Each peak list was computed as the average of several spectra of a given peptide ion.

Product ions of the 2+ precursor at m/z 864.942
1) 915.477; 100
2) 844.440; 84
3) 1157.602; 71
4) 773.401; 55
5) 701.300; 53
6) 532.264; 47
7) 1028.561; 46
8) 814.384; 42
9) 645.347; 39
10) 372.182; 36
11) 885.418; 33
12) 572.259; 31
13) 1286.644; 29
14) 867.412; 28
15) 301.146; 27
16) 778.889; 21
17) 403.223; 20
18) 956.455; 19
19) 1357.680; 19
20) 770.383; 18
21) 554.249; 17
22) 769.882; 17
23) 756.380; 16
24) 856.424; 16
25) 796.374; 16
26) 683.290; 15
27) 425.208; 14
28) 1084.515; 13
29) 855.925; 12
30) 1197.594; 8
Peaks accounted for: 301.146 is b3+ | 372.182 is b4+ | 403.223 is y3+ | 425.208 is b5-H2O+ | 532.264 is y4+ | 554.249 is b6-H2O+ | 572.259 is b6+ | 645.347 is y5+ | 683.290 is b7-H2O+ | 701.300 is b7+ | 756.380 is y6-NH3+ | 769.882 is y14-H2O++ | 770.383 is y14-NH3++ | 773.401 is y6+ | 778.889 is y14++ | 796.374 is b8-H2O+ | 814.384 is b8+ | 844.440 is y7+ | 855.925 is precursor-H2O++ | 856.424 is precursor-NH3++ | 867.412 is b9-H2O+ | 885.418 is b9+ | 915.477 is y8+ | 956.455 is b10+ | 1028.561 is y9+ | 1084.515 is b11+ | 1157.602 is y10+ | 1197.594 is b12+ | 1286.644 is y11+ | 1357.680 is y12+
Possible identities:
  TAQAAEELAAQIEQQK (confidence 0.99)
Molecular formula: C72H121N21O28 | Monoisotopic mass: 1727.8690 Da | Matched intensity: 100% | Backbone bonds with an ion: 12 of 15

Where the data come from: The sample comes from Zea mays. Method used for fragmentation: CID.